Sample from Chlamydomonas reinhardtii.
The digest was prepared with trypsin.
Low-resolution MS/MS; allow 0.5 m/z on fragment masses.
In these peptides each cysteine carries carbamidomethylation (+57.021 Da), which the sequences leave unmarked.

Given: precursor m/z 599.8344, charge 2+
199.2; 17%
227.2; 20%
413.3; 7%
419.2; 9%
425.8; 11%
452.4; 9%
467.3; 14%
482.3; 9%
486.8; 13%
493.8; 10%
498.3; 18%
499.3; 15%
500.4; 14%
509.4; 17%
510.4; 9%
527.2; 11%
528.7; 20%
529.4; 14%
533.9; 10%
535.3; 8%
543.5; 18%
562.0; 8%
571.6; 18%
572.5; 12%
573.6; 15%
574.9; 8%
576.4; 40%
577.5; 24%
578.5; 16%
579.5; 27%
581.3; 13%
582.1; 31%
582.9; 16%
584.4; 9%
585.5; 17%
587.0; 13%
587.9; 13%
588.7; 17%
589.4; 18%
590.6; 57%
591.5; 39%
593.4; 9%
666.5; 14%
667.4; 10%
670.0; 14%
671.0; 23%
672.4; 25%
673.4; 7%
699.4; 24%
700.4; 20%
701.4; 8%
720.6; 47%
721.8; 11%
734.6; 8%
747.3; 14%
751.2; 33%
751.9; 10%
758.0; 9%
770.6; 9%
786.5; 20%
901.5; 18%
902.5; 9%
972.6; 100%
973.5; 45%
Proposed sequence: LIADNPDVITK
Estimated probability: 99%
Alternative assignments: none
Mods: none
Molecular formula: C53H91N13O18
Precursor mass error: -5.2 ppm
Bonds covered: 5 of 10
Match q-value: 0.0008
Protein: DEAD box protein 1 (CHLRE_03g188750v5, A0A2K3DY65)
Location: 395-405
Protein's organism: Chlamydomonas reinhardtii
Neutral mass: 1197.654 Da
Residues whose order the peaks leave open: P6-K11
Explained peaks: a2 at 199.2, b2 at 227.2, b4 at 413.3, y9^2+ at 486.8, y10^2+ at 543.5, precursor-H2O^2+ at 590.6, y6 at 672.4, y6 13C at 673.4, y7 at 786.5, y8 at 901.5, y8 13C at 902.5, y9 at 972.6, y9 13C at 973.5